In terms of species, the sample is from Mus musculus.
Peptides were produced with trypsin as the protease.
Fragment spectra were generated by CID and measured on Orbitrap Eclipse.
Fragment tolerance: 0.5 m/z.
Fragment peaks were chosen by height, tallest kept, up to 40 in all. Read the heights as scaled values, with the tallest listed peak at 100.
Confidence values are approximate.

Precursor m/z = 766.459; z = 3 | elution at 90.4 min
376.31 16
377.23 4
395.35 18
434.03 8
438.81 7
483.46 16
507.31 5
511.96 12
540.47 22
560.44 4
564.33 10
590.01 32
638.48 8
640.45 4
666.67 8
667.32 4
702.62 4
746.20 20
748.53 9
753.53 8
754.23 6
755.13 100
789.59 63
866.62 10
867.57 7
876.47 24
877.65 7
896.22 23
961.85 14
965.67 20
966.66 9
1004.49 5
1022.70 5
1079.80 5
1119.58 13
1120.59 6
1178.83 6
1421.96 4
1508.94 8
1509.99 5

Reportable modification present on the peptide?
Yes. To be listed: a TMT 6/10/11-plex tag on the N-terminus and a TMT 6/10/11-plex tag on K18.

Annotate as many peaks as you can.
376.31,y1
507.31,y2
564.33,y3
789.59,y5
395.35,y5^2
876.47,y6
438.81,y6^2
1004.49,y7
1119.58,y8
560.44,y8^2
666.67,y11^2
640.45,b4
753.53,b5
866.62,b6
965.67,b7
483.46,b7^2
1022.70,b8
511.96,b8^2
1079.80,b9
540.47,b9^2
1178.83,b10
590.01,b10^2
1421.96,b12
1508.94,b13
755.13,b13^2
896.22,b16^2
961.85,b17^2
702.62,b12-H2O^2
746.20,b13-H2O^2
377.23,y1 iso1
877.65,y6 iso1
966.66,b7 iso1
1120.59,y8 iso1
1509.99,b13 iso1

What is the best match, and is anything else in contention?
[+229.1629]-ALLLLLVGGVDQSPQGMK[+229.1629]
Match confidence: firm, 99%
Next best: none in contention

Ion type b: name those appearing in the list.
b4, b5, b6, b7, b8, b9, b10, b12, b13, b16 and b17.

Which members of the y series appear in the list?
y1, y2, y3, y5, y6, y7, y8 and y11.